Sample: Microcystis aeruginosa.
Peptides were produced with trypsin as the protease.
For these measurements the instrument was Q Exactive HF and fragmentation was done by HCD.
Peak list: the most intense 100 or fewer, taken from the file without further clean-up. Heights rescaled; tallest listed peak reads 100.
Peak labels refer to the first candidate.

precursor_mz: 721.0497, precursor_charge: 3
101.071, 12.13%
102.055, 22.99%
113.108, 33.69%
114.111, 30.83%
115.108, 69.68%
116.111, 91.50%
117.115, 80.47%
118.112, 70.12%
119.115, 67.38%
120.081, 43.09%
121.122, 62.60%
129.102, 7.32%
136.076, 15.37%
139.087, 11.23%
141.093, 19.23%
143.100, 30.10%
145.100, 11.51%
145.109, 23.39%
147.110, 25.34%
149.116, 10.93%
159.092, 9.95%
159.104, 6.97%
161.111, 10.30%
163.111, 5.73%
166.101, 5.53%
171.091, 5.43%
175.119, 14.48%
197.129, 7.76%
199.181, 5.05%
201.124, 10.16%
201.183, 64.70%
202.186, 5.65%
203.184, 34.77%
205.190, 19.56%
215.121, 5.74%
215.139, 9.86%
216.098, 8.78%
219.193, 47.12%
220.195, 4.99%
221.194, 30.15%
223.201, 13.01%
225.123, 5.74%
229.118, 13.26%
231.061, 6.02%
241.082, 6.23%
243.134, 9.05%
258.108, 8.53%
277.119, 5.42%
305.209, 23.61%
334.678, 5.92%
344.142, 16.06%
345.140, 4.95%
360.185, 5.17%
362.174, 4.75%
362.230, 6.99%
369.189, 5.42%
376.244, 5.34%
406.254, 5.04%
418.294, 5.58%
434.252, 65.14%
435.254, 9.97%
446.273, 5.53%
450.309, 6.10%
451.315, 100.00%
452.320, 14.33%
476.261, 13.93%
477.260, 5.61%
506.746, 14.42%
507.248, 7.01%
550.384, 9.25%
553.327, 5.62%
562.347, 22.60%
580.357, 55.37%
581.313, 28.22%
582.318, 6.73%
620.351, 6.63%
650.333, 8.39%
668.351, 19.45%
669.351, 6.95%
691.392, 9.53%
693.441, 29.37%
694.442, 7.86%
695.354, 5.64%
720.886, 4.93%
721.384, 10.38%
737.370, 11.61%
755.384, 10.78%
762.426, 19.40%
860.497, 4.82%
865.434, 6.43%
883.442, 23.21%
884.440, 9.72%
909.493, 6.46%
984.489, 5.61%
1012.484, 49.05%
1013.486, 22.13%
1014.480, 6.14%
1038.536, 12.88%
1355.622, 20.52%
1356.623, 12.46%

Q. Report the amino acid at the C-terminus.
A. Lysine (K).

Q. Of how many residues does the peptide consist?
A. Length: 13 residues.

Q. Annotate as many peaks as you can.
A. y1 (451.32); y2 (580.36); y3 (693.44); b1 (434.25); b2 (581.31); b3 (668.35); b4 (755.38); b5 (883.44); b6 (1012.48); b9 (1355.62); y2-18 (562.35); b3-18 (650.33); b4-18 (737.37); b5-18 (865.43); a1 (406.25); a2 (553.33); a6 (984.49); int. IDD (344.14); int. SQE (345.14); imm. Q (101.07); imm. E (102.06); whole tag (305.21); tag reporter (113.11); tag reporter (114.11); tag reporter (115.11); tag reporter (116.11); tag reporter (117.12); tag reporter (118.11); tag reporter (119.12); tag reporter (121.12); b1 isotope (435.25); y1 isotope (452.32); b2 isotope (582.32); b3 isotope (669.35); y3 isotope (694.44); b5 isotope (884.44); b6 isotope (1013.49); b9 isotope (1356.62)

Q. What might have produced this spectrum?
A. (itraq8)-EFSSQEIDDLLEK(itraq8)
Posterior probability: 0.99

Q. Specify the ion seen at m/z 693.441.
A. The annotation at m/z 693.441 is y3, which stands for the last 3 residues (LEK), charge 1+.

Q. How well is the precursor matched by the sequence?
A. The calculated value is m/z 721.0543, and the resulting error is -6.4 ppm.

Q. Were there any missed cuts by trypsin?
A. No missed sites.

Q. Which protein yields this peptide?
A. CHAD domain-containing protein (MAE_28370, B0JJL7), residues 197 to 209.